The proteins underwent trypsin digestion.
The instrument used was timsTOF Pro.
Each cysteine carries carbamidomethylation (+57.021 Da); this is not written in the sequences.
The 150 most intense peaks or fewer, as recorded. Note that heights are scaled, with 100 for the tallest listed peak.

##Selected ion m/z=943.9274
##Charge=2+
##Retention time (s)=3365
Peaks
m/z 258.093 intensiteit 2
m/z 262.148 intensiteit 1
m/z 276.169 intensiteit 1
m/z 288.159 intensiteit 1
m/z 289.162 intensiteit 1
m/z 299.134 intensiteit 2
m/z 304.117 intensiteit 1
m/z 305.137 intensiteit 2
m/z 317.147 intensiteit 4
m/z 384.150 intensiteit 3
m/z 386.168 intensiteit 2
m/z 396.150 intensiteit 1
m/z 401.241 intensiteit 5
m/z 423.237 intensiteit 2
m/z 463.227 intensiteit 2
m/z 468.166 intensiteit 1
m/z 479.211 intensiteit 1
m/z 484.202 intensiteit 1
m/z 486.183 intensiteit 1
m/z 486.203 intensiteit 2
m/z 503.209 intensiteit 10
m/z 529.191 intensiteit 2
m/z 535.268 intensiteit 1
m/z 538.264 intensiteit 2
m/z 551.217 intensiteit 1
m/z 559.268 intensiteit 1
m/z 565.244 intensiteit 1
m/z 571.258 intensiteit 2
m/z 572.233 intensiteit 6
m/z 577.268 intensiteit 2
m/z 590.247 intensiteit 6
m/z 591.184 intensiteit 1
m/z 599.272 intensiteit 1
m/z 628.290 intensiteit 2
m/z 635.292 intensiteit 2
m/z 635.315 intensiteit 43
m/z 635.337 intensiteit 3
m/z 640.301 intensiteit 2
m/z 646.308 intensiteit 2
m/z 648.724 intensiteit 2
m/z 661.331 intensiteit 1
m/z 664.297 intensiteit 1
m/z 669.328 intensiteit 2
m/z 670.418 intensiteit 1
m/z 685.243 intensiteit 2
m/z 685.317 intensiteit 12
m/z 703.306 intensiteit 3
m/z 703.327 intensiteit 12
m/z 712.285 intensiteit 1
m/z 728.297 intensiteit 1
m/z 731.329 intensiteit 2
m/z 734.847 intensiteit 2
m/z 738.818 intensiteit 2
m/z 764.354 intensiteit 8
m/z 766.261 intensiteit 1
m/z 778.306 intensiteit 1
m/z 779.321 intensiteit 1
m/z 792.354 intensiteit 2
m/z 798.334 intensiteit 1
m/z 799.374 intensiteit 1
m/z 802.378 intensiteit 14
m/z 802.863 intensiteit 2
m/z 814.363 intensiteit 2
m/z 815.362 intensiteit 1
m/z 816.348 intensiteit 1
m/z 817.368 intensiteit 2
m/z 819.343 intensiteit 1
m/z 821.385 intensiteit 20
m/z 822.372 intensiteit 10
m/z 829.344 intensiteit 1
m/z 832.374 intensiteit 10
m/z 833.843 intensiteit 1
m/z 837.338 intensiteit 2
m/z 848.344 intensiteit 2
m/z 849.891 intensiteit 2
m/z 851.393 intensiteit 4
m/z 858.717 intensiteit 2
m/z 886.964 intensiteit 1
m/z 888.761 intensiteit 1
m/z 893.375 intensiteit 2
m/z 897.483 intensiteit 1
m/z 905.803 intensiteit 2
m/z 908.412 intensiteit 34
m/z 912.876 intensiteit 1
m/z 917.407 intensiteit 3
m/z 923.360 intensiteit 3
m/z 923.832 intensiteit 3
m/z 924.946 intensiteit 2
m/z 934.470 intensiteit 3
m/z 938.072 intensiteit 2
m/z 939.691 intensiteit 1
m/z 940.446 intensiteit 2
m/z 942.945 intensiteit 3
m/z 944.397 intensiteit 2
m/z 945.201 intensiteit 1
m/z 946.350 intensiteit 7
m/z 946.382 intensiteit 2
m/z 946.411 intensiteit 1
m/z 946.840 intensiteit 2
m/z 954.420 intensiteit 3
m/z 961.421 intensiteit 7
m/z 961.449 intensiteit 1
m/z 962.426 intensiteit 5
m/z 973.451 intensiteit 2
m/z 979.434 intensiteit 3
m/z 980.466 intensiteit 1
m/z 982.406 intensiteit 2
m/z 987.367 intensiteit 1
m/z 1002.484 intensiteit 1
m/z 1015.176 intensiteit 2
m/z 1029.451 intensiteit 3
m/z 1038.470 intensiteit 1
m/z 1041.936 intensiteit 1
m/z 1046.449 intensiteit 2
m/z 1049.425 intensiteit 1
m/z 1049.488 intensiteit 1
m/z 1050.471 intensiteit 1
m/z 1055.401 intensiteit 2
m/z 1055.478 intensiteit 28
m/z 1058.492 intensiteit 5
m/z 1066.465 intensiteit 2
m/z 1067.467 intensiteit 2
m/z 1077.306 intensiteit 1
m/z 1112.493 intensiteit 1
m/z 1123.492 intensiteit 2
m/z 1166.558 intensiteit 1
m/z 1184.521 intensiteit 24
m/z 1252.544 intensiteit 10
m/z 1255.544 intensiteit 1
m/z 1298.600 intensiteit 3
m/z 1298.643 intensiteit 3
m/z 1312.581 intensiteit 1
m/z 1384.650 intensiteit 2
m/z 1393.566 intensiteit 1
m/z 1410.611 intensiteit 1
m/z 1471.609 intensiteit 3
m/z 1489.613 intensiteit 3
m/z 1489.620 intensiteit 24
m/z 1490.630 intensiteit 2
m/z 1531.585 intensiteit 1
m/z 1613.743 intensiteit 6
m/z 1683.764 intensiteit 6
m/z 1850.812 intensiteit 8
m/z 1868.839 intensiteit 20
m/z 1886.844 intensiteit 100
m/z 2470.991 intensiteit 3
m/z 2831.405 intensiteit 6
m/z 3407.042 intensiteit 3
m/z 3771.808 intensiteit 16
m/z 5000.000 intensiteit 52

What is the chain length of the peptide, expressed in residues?
Peptide length = 17 residues.

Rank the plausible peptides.
GESQTSLEFSGEPDFTR (prob. 0.99)

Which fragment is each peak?
1886.844: p; 635.315: y5; 908.412: y8; 1055.478: y9; 1184.521: y10; 821.385: y7; 685.317: b7-H2O; 703.327: b7; 1252.544: b12; 503.209: b5; 832.374: b8; 764.354: y6; 961.421: b9-H2O; 1683.764: y15-NH3; 1613.743: y14; 590.247: b6; 572.233: b6-H2O; 962.426: b9-H2O 13C; 317.147: internal SQT; 384.150: b4-H2O; 979.434: b9; 640.301: y11-H2O²⁺; 1067.467: b10 13C; 734.847: y13-NH3²⁺; 538.264: y4; 423.237: y3; 1384.650: y12; 299.134: internal SQT-H2O; 814.363: b8-H2O; 1123.492: b11; 1066.465: b10; 815.362: b8-H2O 13C; 276.169: y2; 1049.425: b10-NH3; 1038.470: y9-NH3; 486.183: b5-NH3

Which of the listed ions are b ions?
b5, b6, b7, b8, b9, b10, b11 and b12.